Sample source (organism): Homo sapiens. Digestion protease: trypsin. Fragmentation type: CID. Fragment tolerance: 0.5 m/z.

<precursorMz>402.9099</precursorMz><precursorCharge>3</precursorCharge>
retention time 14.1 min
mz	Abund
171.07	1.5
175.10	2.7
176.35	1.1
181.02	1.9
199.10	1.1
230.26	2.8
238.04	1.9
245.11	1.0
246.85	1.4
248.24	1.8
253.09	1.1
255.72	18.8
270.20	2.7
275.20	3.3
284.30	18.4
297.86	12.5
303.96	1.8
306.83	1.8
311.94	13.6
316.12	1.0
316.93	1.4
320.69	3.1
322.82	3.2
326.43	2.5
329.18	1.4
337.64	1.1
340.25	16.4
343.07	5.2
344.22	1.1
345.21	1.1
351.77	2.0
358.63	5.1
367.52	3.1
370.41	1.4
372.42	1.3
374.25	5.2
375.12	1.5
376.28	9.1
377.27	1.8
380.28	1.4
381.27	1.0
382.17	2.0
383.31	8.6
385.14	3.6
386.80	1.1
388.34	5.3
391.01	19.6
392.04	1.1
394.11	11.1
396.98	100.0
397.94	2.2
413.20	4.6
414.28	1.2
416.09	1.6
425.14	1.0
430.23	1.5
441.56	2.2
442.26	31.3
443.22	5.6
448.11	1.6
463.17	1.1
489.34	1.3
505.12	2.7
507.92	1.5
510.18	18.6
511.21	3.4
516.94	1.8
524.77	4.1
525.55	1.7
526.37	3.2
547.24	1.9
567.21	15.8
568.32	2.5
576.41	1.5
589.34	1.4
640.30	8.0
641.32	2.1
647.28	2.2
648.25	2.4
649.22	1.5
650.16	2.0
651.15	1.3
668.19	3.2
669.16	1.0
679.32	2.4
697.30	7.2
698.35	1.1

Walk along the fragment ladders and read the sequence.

Precursor m/z 402.9099, charge 3+, neutral mass 1205.708 Da.

The y ions, taken from the C-terminus, build up from water plus a proton (19.018):
y1 175.10: +156.08 = R
y3 413.20: +238.10 = a gap, perhaps H + T
y4 510.18: +96.98 = P
y5 567.21: +57.03 = G
y6 668.19: +100.98 = T
From: last y ion; to: whole peptide (MH+); difference: 538.53 = a gap that this step does not resolve

b fragments, read from the N-terminus, starting with one proton (1.007):
b1 343.07: +342.06 = L/I with the terminal +229.16
b2 442.26: +99.19 = V
b4 640.30: +198.04 = a gap, perhaps P + T, or V + V
b5 697.30: +57.00 = G

Joining the ladders at b 442.26 and y 668.19: 97.27 = P

Sequence with mass gaps: (tmt)-LVPTGP[gap 238.10]R. Each L may be isoleucine.

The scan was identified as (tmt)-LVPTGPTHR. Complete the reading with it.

The gap of 238.10 is TH, calculated 238.107.
Whole peptide: calculated 1205.708 Da, measured 1205.708.

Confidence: 99%
Interpreted peaks: {"175.10": "y1", "255.72": "y4(2+)", "284.30": "y5(2+)", "311.94": "y2 or b4-H2O(2+)", "320.69": "b4(2+)", "340.25": "b5-H2O(2+)", "343.07": "b1", "383.31": "y7(2+)", "396.98": "precursor-H2O(3+)", "413.20": "y3", "414.28": "y3 iso1", "442.26": "b2", "443.22": "b2 iso1", "510.18": "y4", "567.21": "y5", "568.32": "y5 iso1", "640.30": "b4", "641.32": "b4 iso1", "668.19": "y6", "669.16": "y6 iso1", "679.32": "b5-H2O", "697.30": "b5", "698.35": "b5 iso1"}